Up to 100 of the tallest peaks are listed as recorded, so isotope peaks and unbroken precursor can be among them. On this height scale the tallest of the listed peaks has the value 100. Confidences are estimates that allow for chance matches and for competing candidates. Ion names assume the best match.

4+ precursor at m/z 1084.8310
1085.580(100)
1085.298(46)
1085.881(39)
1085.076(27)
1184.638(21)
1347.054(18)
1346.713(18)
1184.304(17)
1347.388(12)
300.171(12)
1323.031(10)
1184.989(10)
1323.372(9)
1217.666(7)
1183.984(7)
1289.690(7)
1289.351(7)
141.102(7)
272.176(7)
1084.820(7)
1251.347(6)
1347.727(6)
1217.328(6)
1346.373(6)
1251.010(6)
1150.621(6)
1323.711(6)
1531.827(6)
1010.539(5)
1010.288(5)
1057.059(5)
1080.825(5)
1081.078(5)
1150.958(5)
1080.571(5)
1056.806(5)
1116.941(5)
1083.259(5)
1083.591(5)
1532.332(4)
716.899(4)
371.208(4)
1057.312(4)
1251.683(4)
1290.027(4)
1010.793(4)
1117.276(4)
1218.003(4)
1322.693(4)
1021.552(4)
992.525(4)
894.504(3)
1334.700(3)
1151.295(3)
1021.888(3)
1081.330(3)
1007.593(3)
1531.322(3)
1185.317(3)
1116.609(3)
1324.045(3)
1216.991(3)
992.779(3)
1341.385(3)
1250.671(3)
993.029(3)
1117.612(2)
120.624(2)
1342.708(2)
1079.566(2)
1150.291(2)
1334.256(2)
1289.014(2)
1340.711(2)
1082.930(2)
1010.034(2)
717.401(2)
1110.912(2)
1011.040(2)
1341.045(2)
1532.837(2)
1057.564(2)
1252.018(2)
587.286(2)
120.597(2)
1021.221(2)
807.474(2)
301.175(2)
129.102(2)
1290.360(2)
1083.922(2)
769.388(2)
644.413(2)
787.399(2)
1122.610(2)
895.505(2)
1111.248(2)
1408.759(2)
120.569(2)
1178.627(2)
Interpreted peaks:
644.413	y6
807.474	y7 +Y
894.504	y8 +S
1007.593	y9 +L
1122.610	y10 +D
1342.708	y12 +GY
1531.322	y28²⁺
1021.221	y28³⁺
1082.930	y30³⁺ +GK
1116.609	y31³⁺ +T
1150.291	y32³⁺ +T
1183.984	y33³⁺ +T
1216.991	y34³⁺ +V
1250.671	y35³⁺ +T
1289.014	y36³⁺ +D
1322.693	y37³⁺ +T
1346.373	y38³⁺ +A
1010.034	y38⁴⁺
300.171	b2 +IW
371.208	b3 +A
587.286	b5 +TD
787.399	b7 +TV
1346.713	y24-NH3²⁺
769.388	b7-H2O
272.176	a2
1080.571	parent-NH3⁴⁺
301.175	b2 M+1
895.505	y8 M+1
1010.288	y38⁴⁺ M+1
1010.539	y38⁴⁺ M+2
1010.793	y38⁴⁺ M+3
1021.552	y28³⁺ M+1
1021.888	y28³⁺ M+2
1080.825	parent-NH3⁴⁺ M+1
1081.078	parent-NH3⁴⁺ M+2
1081.330	parent-NH3⁴⁺ M+3
1083.259	y30³⁺ M+1
1083.591	y30³⁺ M+2
1083.922	y30³⁺ M+3
1116.941	y31³⁺ M+1
1117.276	y31³⁺ M+2
1117.612	y31³⁺ M+3
1150.621	y32³⁺ M+1
1150.958	y32³⁺ M+2
1151.295	y32³⁺ M+3
1217.328	y34³⁺ M+1
1217.666	y34³⁺ M+2
1218.003	y34³⁺ M+3
1251.010	y35³⁺ M+1
1251.347	y35³⁺ M+2
1251.683	y35³⁺ M+3
1289.351	y36³⁺ M+1
1289.690	y36³⁺ M+2
1290.027	y36³⁺ M+3
1323.031	y37³⁺ M+1
1323.372	y37³⁺ M+2
1323.711	y37³⁺ M+3
1531.827	y28²⁺ M+1
1532.332	y28²⁺ M+2
1532.837	y28²⁺ M+3
Peptide call: IWATDTVTTTGKPAALTLKPDRNEIKGDGYDLSYVTVAVR
Reliability: confident
Alternatives: none
Mods: none
Formula: C193H311N51O62
Calculated monoisotopic mass: 4335.2751 Da
Error: +4.6 ppm
Matched intensity: 41%
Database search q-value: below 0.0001
Residues whose order the peaks leave open: I1-W2, G11-K12, P13-D28, G29-Y30, V35-R40

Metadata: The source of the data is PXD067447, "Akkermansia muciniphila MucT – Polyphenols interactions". Origin (species): Akkermansia muciniphila ATCC BAA-835. Experimental condition: strain: MucT (ATCC BAA-835); material: cells; medium: basal medium; treatment: vehicle control; time: 21 h. Protease used: trypsin. The peptide ions were fragmented by HCD; the mass spectrometer was Orbitrap Exploris 480.